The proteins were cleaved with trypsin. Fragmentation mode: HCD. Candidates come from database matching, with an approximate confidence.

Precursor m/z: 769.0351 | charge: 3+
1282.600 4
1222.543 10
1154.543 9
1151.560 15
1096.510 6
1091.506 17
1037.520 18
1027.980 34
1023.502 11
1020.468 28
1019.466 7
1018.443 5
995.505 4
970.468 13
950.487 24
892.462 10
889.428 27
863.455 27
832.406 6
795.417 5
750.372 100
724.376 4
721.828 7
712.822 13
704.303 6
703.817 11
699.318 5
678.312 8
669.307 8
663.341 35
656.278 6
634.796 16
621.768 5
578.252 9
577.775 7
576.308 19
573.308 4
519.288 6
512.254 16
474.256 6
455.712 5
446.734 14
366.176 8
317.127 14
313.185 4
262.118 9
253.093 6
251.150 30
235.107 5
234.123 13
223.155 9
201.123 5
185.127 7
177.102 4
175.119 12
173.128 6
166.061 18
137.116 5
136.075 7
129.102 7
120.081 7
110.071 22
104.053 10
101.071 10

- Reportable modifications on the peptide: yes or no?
  No, nothing to report.

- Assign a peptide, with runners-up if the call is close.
  IHDLREQMMNSSISSGSGSLR (99%)

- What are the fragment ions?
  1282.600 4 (y13)
1222.543 10 (?)
1154.543 9 (b9)
1151.560 15 (y12)
1096.510 6 (y20^2)
1091.506 17 (?)
1037.520 18 (y11)
1027.980 34 (y19^2)
1023.502 11 (b8)
1020.468 28 (?)
1019.466 7 (y19-17^2)
1018.443 5 (?)
995.505 4 (a8)
970.468 13 (y18^2)
950.487 24 (y10)
892.462 10 (b7)
889.428 27 (?)
863.455 27 (y9)
832.406 6 (?)
795.417 5 (?)
750.372 100 (y8)
724.376 4 (?)
721.828 7 (b12^2)
712.822 13 (b12-18^2)
704.303 6 (?)
703.817 11 (?)
699.318 5 (?)
678.312 8 (b11^2)
669.307 8 (b11-18^2)
663.341 35 (y7)
656.278 6 (?)
634.796 16 (b10^2)
621.768 5 (?)
578.252 9 (?)
577.775 7 (b9^2)
576.308 19 (y6)
573.308 4 (?)
519.288 6 (y5)
512.254 16 (b8^2)
474.256 6 (?)
455.712 5 (?)
446.734 14 (b7^2)
366.176 8 (b3)
317.127 14 (?)
313.185 4 (?)
262.118 9 (?)
253.093 6 (int HD)
251.150 30 (b2)
235.107 5 (?)
234.123 13 (?)
223.155 9 (a2)
201.123 5 (int SI)
185.127 7 (?)
177.102 4 (?)
175.119 12 (y1)
173.128 6 (int SI-28)
166.061 18 (?)
137.116 5 (?)
136.075 7 (?)
129.102 7 (?)
120.081 7 (?)
110.071 22 (imm(H))
104.053 10 (imm(M))
101.071 10 (imm(Q))